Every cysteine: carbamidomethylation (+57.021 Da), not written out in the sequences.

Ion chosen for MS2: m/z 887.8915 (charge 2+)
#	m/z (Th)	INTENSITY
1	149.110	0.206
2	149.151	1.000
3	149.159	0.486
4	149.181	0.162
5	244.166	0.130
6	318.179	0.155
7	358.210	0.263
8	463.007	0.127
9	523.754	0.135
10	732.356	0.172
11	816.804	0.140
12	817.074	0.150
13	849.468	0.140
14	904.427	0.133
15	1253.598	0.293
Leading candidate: EDGGYTFTATPEDFPK
Estimated probability: 0.90
Modifications: none; Elemental formula: C80H111N17O29; Precursor error: -2.8 ppm; Bond coverage: 4 of 15; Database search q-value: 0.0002; From protein: Transducin beta-like protein 2 (TBL2, Q9Y4P3); Protein positions: 170-185; Species: Homo sapiens; Observed mass: 1773.768 Da; Order taken from the database: E1-Y5, T6-T8, A9-T10, P11-F14, P15-K16
What each peak is:
  244.166 y(2) +PK
  732.356 y(6)
  904.427 y(8) +AT
  1253.598 y(11) +TFT

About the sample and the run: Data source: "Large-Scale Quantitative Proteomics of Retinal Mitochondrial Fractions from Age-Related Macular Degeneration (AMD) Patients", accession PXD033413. The sample material stems from Homo sapiens. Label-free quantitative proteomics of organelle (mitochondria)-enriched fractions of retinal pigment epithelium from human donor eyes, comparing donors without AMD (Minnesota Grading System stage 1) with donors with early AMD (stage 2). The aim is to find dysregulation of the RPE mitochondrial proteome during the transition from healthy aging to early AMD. Sample details: material: retinal pigment epithelium, organelle-enriched fraction; clinical group: no AMD (Minnesota Grading System stage 1). The proteins were cleaved with trypsin. The mass spectrometer used for acquisition was Orbitrap Fusion Lumos.